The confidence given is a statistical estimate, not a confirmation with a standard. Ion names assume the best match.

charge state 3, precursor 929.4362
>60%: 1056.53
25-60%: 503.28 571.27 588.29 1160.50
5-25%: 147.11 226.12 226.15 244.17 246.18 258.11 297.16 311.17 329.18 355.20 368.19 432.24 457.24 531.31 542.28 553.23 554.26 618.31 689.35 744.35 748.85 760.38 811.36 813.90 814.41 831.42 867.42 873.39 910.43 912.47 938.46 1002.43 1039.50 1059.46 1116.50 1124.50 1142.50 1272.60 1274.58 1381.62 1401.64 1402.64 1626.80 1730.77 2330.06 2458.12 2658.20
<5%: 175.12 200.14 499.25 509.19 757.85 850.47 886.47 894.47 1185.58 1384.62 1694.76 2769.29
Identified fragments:
y1	147.11
y2	246.18
y4	432.24
y5	503.28
y6	618.31
y7	689.35
y8	760.38
y9	831.42
y11	1056.53
y12	1185.58
y13	1272.60
y14	1401.64
y16	1626.80
y16++	813.90
y23	2330.06
y25	2458.12
y27	2658.20
b2	200.14
b3	329.18
b5	457.24
b8	744.35
b9	873.39
b10	1002.43
b11	1059.46
b12	1160.50
b15++	757.85
b17	1730.77
y11-NH3	1039.50
y14-NH3	1384.62
b3-H2O	311.17
b4-H2O	368.19
b15-H2O++	748.85
internal PQ	226.12
internal PK	226.15
internal AEG	258.11
internal PQA	297.16
internal PKE	355.20
internal PQAAAD	554.26
internal PKESE	571.27
y14 iso1	1402.64
Match: KAEGAGTEEEGTPKESEPQAAADAGEVK
How sure: 0.99
PTMs: none
Explained intensity: 75%
Backbone bonds with an ion: 21 of 27
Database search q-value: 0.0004

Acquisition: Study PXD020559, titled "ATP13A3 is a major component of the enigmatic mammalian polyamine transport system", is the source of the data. Species: Cricetulus griseus. Recorded for this sample: strain: CHO cells; material: cells; extract: membrane fraction. enzyme=trypsin. Instrument: Q Exactive HF. Where isotope peaks gave a fragment's charge, it was converted to its singly charged m/z.